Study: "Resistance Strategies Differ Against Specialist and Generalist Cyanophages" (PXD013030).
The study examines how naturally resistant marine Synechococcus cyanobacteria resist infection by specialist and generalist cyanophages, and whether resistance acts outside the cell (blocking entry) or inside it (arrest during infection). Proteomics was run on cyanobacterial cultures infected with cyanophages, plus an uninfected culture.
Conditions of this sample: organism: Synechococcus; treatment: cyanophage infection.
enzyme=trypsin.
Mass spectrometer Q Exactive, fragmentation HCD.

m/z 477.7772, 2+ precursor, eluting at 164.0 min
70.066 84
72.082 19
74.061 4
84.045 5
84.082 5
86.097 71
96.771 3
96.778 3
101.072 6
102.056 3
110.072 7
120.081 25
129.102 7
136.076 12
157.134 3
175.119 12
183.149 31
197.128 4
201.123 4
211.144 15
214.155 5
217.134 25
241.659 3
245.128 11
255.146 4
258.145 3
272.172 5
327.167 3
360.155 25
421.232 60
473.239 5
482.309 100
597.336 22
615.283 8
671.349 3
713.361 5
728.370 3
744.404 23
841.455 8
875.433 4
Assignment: LPFDPLPR
Assignment confidence: 0.99
Runners-up: none
PTMs: none; Calculated mass: 953.5335 Da; Precursor mass error: +6.7 ppm; Share of listed intensity explained: 81%; Bond coverage: 6 of 7; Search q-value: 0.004; Specificity: one end was not made by the enzyme; Residues whose order the peaks leave open: P5-L6
Identified fragments: {"y1+": 175.119, "y2+": 272.172, "y4+": 482.309, "y4++": 241.659, "y5+": 597.336, "y6+": 744.404, "y7+": 841.455, "y7++": 421.232, "b2+": 211.144, "b4+": 473.239, "y2-NH3+": 255.146, "a2+": 183.149, "int. PF-CO": 217.134, "int. PF": 245.128, "int. PFD": 360.155, "Imm-P": 70.066, "Imm-L/I": 86.097, "Imm-F": 120.081}